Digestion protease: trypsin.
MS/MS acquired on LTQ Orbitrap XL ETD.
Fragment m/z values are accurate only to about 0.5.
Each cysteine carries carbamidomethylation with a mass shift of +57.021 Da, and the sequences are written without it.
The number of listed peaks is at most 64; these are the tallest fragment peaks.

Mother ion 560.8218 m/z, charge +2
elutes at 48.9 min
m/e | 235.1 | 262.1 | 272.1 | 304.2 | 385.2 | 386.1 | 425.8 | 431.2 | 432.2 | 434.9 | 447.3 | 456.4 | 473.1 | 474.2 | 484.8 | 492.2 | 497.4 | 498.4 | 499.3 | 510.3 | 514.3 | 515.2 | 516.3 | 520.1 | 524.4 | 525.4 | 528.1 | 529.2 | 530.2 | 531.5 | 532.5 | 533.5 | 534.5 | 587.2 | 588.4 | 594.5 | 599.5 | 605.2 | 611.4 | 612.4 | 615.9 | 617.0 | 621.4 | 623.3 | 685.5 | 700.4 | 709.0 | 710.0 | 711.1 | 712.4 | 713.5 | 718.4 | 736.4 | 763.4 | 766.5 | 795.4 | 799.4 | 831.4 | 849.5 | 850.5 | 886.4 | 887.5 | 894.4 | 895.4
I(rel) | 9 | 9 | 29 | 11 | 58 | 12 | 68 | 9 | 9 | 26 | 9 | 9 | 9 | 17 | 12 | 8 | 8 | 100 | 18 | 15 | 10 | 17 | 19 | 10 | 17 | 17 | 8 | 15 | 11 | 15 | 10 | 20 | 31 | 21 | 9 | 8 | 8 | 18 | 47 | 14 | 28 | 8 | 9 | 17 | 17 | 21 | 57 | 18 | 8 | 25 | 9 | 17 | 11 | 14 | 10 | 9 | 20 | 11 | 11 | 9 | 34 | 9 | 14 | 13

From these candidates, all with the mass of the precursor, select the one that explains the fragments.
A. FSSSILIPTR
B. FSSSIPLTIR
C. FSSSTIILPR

Choose C, FSSSTIILPR.

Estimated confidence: 99%
Peaks accounted for: b2 at 235.1 | y2 at 272.1 | b3-18 at 304.2 | y3 at 385.2 | y3 M+1 at 386.1 | y4 at 498.4 | y4 M+1 at 499.3 | b6-18 at 605.2 | y5 at 611.4 | y5 M+1 at 612.4 | b6 at 623.3 | y6 at 712.4 | y6 M+1 at 713.5 | b7 at 736.4 | y7 at 799.4 | b8-18 at 831.4 | b8 at 849.5 | y8 at 886.4 | y8 M+1 at 887.5